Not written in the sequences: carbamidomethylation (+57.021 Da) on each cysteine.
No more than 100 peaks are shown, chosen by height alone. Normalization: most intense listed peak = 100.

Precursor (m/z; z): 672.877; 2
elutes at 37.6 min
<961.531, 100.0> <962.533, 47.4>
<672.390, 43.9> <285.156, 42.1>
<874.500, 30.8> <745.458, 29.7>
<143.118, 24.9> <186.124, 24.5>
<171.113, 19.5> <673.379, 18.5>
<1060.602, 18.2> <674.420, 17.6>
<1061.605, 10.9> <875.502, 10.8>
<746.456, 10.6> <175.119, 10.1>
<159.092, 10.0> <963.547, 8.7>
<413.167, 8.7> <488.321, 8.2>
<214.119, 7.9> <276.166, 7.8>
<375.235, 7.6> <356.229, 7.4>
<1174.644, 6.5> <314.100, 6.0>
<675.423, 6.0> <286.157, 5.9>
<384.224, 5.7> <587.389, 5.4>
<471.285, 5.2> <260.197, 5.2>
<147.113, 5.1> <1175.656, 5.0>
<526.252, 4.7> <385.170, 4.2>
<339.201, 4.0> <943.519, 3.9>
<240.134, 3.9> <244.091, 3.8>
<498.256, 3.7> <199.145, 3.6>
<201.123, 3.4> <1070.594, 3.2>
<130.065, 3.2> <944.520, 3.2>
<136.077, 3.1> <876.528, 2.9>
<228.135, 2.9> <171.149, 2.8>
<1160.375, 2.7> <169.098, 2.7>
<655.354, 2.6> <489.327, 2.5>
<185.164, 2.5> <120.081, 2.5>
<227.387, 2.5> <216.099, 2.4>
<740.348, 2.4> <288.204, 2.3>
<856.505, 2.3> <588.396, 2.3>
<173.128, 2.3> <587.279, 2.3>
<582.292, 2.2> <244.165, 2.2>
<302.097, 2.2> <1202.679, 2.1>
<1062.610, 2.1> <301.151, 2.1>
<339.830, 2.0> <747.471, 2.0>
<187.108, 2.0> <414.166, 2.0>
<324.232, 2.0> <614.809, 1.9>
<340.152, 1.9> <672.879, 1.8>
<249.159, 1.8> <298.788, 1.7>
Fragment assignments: [(961.531, "y9"), (962.533, "y9 isotope"), (285.156, "b3"), (874.500, "y8"), (745.458, "y7"), (143.118, "a2"), (186.124, "int(NV-CO)"), (171.113, "b2"), (1060.602, "y10"), (1061.605, "y10 isotope"), (875.502, "y8 isotope"), (746.456, "y7 isotope"), (175.119, "y1"), (488.321, "y4"), (214.119, "int(NV)"), (276.166, "y2"), (375.235, "y3"), (356.229, "a4"), (1174.644, "y11"), (286.157, "b3 isotope"), (384.224, "b4"), (587.389, "y5"), (1175.656, "y11 isotope"), (943.519, "y9-H2O"), (201.123, "int(VT)"), (944.520, "y9-H2O isotope"), (228.135, "int(LN)"), (169.098, "int(VS-H2O)"), (489.327, "y4 isotope"), (588.396, "y5 isotope"), (173.128, "int(VT-CO)"), (582.292, "b6-H2O"), (1062.610, "y10 2nd isotope"), (301.151, "int(NVS)"), (187.108, "int(VS)"), (672.879, "precursor²⁺")]
Likeliest peptide: GLNVSEASVLVTR
Match probability: 99%
Modified residues: none; Calculated monoisotopic mass: 1343.7409 Da; Intensity explained: 68%; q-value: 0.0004; Protein match: UPF0294 protein YafD (yafD, P0A8U4); Residues: 236-248; Neutral mass: 1343.739 Da

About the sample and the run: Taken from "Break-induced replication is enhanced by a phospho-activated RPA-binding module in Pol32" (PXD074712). The study's record names Escherichia coli and Saccharomyces cerevisiae. Recorded for this sample: material: recombinant Trx-Pol32 RBM (aa 248-264) fusion protein expressed in E. coli; treatment: in vitro kinase reaction with TAP-tagged Cka2. Proteolytic enzyme: trypsin. The mass spectrometer used was Orbitrap Exploris 480, with HCD as the fragmentation method.